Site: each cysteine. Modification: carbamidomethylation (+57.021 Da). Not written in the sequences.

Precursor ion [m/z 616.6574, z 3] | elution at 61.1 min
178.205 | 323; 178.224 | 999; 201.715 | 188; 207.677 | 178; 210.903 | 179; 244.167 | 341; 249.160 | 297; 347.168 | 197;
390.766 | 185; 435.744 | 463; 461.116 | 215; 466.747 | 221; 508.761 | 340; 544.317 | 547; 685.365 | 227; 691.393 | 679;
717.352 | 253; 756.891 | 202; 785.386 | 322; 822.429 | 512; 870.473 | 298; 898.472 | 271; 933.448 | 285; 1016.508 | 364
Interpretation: REK(gg)EAGLQMFGQLAR
Conf.: 0.90
Modifications: a diglycine remnant of ubiquitin on K3
Formula: C78H130N26O24S
Precursor error: +1.7 ppm
Bond coverage: 5 of 14
Source protein: Ubiquitin conjugation factor E4 A (UBE4A, Q14139)
Ions assigned: 544.317 is y5 | 691.393 is y6 | 785.386 is b6 | 822.429 is y7 | 870.473 is a7 | 898.472 is b7 | 933.448 is y8-NH3

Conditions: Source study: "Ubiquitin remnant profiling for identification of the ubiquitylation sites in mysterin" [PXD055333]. Species sampled: Homo sapiens. The sample: strain: HEK293T; material: cells; genotype: mysterin ATPase mutant (K2426A/K2775A) overexpression; extract: K-ε-GG ubiquitin remnant peptide enrichment. Digestion was done with trypsin. Which instrument and fragmentation? Orbitrap Fusion Lumos and HCD.